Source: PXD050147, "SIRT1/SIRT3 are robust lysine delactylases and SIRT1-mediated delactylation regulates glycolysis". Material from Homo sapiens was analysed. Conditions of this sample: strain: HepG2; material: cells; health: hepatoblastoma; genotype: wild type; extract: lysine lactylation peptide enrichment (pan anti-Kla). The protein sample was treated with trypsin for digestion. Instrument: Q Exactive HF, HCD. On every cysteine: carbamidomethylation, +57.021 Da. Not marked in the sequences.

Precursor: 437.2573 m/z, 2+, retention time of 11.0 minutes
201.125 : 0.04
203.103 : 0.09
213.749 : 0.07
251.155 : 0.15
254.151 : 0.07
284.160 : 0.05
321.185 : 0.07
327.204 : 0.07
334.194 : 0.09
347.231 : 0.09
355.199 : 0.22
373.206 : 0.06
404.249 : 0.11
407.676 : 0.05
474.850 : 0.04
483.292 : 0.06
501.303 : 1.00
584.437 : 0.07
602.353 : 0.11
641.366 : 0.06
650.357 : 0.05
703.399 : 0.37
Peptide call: AVTTPGK(+72.02)K
Estimated probability: 85%
Other possibilities: n/a
Mods: lactylation on K7
Chemical formula: C38H68N10O13
Monoisotopic mass: 872.4967 Da
Precursor error: +3.8 ppm
Matched intensity: 79%
Bond coverage: 5 of 7
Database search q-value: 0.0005
Taxon: Homo sapiens
Measured neutral mass: 872.500 Da
Residues the ladder does not order: A1-V2, K7-K8
Fragment ions: 347.231 is y2 | 404.249 is y3 | 501.303 is y4 | 251.155 is y4^2 | 602.353 is y5 | 703.399 is y6 | 373.206 is b4 | 483.292 is y4-18 | 254.151 is b3-18 | 355.199 is b4-18 | 201.125 is int. VT | 203.103 is int. TT